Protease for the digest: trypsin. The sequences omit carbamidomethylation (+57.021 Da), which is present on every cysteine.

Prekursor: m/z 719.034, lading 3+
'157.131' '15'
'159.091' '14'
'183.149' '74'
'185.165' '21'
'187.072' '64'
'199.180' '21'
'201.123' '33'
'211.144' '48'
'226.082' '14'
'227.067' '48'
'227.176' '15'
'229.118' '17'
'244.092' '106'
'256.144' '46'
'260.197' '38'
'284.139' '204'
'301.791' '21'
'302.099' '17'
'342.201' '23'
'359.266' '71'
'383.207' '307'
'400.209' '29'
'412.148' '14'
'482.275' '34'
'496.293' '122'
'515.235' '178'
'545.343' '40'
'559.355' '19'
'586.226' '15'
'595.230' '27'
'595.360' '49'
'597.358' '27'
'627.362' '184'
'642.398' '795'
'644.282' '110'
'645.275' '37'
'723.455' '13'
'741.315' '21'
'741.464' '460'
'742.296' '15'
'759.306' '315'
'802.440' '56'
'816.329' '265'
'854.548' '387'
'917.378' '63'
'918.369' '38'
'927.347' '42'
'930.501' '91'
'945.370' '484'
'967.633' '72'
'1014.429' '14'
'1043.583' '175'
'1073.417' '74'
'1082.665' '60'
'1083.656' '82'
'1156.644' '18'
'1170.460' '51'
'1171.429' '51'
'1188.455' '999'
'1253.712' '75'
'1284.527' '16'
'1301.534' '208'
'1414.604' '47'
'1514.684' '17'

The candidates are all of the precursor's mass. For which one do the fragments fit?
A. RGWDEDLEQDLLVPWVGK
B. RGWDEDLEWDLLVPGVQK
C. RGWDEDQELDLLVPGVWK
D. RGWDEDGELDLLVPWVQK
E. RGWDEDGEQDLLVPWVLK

E.

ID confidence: 99%
Annotated peaks:
imm W	159.091
int. GE	187.072
int. LL-CO	199.180
int. DL-CO	201.123
int. LL	227.176
int. DL	229.118
int. QD	244.092
int. PW-CO	256.144
y2	260.197
int. PW	284.139
int. EDG	302.099
int. DLL	342.201
y3	359.266
int. VPW	383.207
b3	400.209
int. VPWV	482.275
int. LVPW	496.293
b4	515.235
y4	545.343
y5	642.398
b5	644.282
y6	741.464
b6	759.306
b7	816.329
y7	854.548
a8	917.378
b8	945.370
y8	967.633
b9	1073.417
y9	1082.665
b10-NH3	1171.429
b10	1188.455
b11	1301.534
Likely also present: IAPILQNELASLR (2+, m/z 719.42): y5 559.355, y7 802.440, y8 930.501, y9 1043.583